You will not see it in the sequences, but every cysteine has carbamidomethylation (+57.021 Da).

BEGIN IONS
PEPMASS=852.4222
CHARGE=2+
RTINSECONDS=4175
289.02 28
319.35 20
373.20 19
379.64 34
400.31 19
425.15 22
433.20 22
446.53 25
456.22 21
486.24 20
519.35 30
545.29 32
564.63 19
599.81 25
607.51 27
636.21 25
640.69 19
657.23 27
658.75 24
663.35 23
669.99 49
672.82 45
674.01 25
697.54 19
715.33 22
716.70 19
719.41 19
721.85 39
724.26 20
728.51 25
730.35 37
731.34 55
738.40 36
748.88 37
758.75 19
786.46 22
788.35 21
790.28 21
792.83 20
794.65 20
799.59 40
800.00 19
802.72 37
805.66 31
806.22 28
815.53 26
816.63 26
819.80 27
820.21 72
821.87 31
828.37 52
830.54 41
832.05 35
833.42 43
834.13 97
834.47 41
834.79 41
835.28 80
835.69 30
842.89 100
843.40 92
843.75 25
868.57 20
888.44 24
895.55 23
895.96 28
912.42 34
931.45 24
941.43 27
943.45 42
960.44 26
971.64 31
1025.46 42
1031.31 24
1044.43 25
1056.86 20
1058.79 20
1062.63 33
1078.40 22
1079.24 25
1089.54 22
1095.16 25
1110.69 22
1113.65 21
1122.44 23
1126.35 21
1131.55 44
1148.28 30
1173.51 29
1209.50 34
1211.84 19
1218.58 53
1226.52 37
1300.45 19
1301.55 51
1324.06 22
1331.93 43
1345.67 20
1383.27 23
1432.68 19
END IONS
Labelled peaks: 456.22 y4; 715.33 y6; 828.37 y7; 943.45 y8; 1044.43 y9; 1131.55 y10; 1218.58 y11; 730.35 y13++; 373.20 b3; 486.24 b4; 545.29 a5; 843.40 prec-H2O++
Candidate sequences:
* LMQLSSTDLCVHATK | 99%
Modified residues: only the fixed ones
Chemical formula: C71H122N20O24S2
Explained intensity: 15%
Cleavages seen: 9 of 14
Protein's organism: Prymnesium parvum
Observed mass: 1702.830 Da
Residues whose order the peaks leave open: L1-M2, C10-V11, H12-K15

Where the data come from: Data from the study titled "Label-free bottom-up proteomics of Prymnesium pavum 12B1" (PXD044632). The origin of the sample is Prymnesium parvum. Peptides were generated by digestion with trypsin. Instrument and fragmentation method: Orbitrap Fusion, CID. Fragments were measured at unit resolution, so match them within 0.5 m/z.